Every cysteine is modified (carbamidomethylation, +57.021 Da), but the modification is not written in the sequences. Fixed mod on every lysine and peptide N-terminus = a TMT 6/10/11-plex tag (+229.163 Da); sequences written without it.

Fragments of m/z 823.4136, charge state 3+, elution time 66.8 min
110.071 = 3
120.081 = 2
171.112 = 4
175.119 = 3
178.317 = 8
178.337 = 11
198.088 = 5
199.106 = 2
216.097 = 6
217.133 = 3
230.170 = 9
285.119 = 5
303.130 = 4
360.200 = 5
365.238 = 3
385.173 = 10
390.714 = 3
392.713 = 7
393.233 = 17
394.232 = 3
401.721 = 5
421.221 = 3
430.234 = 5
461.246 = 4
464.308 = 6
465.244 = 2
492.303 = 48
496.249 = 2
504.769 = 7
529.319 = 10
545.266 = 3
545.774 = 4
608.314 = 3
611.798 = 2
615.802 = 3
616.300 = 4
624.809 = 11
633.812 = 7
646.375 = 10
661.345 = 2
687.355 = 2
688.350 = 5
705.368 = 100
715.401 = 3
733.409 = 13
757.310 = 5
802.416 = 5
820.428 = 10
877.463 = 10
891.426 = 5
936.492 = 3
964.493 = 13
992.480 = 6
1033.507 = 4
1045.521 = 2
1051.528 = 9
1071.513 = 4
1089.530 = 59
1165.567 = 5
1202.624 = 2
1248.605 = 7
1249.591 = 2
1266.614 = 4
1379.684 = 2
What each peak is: y1 (175.119) | y4 (360.200) | y5 (461.246) | y6 (608.314) | y7 (705.368) | y9 (891.426) | y10 (992.480) | y11 (1089.530) | y11(2+) (545.266) | y12 (1202.624) | b1 (393.233) | b2 (492.303) | b4 (646.375) | b5 (733.409) | b7 (877.463) | b8 (964.493) | b9 (1051.528) | b10 (1165.567) | b11 (1266.614) | b12 (1379.684) | y7-H2O (687.355) | y11-H2O (1071.513) | b5-H2O (715.401) | b9-H2O (1033.507) | b11-H2O (1248.605) | b11-NH3 (1249.591) | a1 (365.238) | a2 (464.308) | a8 (936.492) | internal-PT-CO (171.112) | internal-NT-H2O (198.088) | internal-PT (199.106) | internal-NT (216.097) | internal-SNT-H2O (285.119) | internal-SNT (303.130) | internal-PTAD (385.173) | imm. F (120.081) | tag ion (230.170)
Match: YVPGSSGSSNTLPTADPFTGAGR
Confidence: 0.99
Close rivals: none
PTMs: only the fixed ones; Calculated mass: 2467.2182 Da; Precursor error: +0.3 ppm; Explained intensity: 76%; Cleavages seen: 17 of 22; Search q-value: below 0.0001; Protein match: Phospholipase A-2-activating protein (PLAA, Q9Y263); Position in protein: 477-499; Protein's organism: Homo sapiens; Precursor neutral mass: 2467.219 Da

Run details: The sample was taken from Homo sapiens. Sample details: material: cultured cells. The peptides come from proteins digested with trypsin. MS/MS on Orbitrap Fusion Lumos, fragmentation by HCD.